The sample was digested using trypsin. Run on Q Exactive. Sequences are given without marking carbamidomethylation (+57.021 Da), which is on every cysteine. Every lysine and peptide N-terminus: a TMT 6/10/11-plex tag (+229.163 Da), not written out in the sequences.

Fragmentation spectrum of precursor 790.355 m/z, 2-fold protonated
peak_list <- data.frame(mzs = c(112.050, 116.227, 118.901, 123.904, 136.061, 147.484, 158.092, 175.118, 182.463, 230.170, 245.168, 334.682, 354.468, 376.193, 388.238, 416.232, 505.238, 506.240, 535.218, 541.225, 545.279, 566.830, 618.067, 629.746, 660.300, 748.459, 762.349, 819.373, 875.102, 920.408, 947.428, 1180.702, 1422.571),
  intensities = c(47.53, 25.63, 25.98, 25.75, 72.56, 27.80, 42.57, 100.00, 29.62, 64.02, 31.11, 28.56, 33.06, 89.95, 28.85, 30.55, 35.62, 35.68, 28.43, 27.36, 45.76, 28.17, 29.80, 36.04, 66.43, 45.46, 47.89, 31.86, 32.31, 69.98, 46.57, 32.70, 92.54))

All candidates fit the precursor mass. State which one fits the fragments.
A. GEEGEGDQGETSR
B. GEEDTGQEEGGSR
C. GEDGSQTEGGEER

Which one? B, GEEDTGQEEGGSR. b and y ion matches: 3 for A, 9 for B and 2 for C.

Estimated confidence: almost certain, 99%
Fragment assignments: y1-NH3 = 158.09; y1 = 175.12; cleaved tag = 230.17; y4 = 376.19; a2 = 388.24; b2 = 416.23; y5 = 505.24; b3 = 545.28; b4 = 660.30; y7 = 762.35; y8 = 819.37; y9 = 920.41